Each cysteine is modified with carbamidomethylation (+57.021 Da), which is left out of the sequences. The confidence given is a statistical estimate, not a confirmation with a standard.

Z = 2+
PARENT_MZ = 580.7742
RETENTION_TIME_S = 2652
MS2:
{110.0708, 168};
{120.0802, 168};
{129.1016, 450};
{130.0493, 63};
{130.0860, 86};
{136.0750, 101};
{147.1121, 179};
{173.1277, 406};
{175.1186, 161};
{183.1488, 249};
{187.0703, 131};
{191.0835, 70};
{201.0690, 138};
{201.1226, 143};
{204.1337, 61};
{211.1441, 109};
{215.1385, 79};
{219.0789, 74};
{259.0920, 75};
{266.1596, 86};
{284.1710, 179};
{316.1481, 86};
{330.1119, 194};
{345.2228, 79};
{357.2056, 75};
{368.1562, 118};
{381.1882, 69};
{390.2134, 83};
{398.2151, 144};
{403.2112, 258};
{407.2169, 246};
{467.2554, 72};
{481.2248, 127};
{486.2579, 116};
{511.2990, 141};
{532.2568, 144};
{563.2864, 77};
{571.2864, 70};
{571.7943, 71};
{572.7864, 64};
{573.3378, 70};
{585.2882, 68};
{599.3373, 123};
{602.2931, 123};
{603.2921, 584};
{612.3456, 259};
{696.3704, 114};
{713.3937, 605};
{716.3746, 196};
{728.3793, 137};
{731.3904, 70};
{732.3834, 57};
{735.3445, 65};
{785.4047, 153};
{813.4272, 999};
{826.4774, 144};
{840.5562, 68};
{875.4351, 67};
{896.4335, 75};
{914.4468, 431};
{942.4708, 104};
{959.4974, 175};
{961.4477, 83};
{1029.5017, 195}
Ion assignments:
* 175.1186 = y1
* 403.2112 = y3
* 532.2568 = y4
* 603.2921 = y5
* 716.3746 = y6
* 813.4272 = y7
* 407.2169 = y7++
* 942.4708 = y8
* 1029.5017 = y9
* 219.0789 = b2
* 398.2151 = y7-H2O++
* 201.0690 = b2-H2O
* 330.1119 = b3-H2O
* 191.0835 = a2
Possible sequences:
- MSEPIAEPMR - 99%
Modified residues: none
Molecular formula: C48H81N13O16S2
Mass error: -2.3 ppm
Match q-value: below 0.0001
Protein match: Hormone-sensitive lipase (LIPE, Q05469)
Measured neutral mass: 1159.534 Da

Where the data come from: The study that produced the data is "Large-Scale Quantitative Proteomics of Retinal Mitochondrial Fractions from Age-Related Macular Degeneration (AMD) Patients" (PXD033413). The origin of the sample is Homo sapiens. The peptides result from digestion with trypsin. Acquisition was done on Orbitrap Fusion Lumos.